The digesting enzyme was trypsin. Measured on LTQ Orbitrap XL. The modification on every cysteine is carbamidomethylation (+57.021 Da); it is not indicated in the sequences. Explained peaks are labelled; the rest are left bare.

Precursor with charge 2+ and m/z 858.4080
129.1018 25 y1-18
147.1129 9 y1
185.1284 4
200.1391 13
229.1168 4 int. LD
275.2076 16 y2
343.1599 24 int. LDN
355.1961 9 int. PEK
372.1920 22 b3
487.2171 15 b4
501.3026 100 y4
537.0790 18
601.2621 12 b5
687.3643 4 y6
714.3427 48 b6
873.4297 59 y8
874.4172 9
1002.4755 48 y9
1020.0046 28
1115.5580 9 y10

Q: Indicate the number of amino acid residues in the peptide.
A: Residues: 15.

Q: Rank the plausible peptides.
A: (pyro)-QFLDNLEGEADPEKK, probability 0.99